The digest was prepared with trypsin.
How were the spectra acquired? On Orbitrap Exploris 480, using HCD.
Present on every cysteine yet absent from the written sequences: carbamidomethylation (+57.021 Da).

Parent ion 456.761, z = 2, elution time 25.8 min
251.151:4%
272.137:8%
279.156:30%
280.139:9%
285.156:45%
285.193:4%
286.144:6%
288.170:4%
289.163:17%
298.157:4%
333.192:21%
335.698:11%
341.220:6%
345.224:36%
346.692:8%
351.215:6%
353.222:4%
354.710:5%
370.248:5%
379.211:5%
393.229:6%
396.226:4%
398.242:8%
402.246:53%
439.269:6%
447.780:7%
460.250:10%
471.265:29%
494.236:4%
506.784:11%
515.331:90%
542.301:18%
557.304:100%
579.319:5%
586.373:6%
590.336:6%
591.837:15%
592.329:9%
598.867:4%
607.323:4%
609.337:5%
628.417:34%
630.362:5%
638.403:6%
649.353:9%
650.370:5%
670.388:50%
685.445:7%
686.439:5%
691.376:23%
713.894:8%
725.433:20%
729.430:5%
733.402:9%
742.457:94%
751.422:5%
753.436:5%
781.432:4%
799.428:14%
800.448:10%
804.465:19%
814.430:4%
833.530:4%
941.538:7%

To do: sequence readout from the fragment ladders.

A precursor at m/z 456.761 with charge 2+ means a neutral mass of 911.507 Da.

y series | from C-terminus | start H2O + H+ (19.018):
y? 345.224: +326.206 = a gap (residues unknown)
y? 460.250: +115.026 = D
y? 557.304: +97.054 = P
y? 670.388: +113.084 = L/I
y? 799.428: +129.040 = E
The last y ion falls 113.09 short of MH+, which corresponds to L/I

Sequence with mass gaps: LELPD[gap 326.206]. L stands for leucine or isoleucine, which have the same mass.

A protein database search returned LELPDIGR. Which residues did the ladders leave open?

326.206: IGR, 326.207 by calculation
The whole peptide comes to 911.508 Da, against 911.507 measured.

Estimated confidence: firm
Peaks accounted for:
y5: 557.304
y6: 670.388
y3: 345.224
y5 2+: 279.156
y7: 799.428
y6 2+: 335.698
y4: 460.250